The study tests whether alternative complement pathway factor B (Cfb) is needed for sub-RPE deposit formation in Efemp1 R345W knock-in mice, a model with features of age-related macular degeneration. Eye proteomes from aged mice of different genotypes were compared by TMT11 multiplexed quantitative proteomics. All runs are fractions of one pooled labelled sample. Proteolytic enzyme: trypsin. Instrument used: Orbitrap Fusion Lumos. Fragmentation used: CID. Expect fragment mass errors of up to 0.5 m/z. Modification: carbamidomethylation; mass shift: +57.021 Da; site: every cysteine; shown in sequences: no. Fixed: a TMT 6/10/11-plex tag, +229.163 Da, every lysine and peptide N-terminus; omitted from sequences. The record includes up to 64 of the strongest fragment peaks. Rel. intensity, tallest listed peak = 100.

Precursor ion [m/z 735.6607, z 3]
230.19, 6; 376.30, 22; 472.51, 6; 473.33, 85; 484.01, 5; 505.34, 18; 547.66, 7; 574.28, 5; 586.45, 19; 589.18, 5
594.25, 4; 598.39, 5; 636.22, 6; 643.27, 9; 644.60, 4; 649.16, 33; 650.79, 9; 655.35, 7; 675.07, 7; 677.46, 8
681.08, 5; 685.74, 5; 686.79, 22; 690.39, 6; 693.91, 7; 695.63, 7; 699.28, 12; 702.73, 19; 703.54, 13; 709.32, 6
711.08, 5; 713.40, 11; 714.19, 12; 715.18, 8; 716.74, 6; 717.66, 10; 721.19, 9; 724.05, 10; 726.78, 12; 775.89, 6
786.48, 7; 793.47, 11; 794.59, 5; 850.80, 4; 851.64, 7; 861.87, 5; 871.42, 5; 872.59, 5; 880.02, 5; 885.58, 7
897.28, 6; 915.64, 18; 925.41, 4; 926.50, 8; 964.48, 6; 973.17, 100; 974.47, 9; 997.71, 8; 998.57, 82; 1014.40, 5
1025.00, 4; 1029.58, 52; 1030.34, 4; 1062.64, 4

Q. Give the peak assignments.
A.
y3	376.30
y4	505.34
b2	472.51
b8^2	598.39
b11^2	793.47
b13^2	915.64
b14^2	973.17
b15^2	1029.58

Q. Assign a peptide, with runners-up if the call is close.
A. EIHDLEQTNM[Oxidation]EDEDIE (0.99)

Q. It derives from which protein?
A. Phosducin (Pdc, Q9QW08), residues 229 to 244.

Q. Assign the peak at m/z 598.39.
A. At m/z 598.39 the ion is b8^2, which denotes the first 8 residues (EIHDLEQT), charge 2+.

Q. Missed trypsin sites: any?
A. None.

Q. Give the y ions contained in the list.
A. y3 and y4.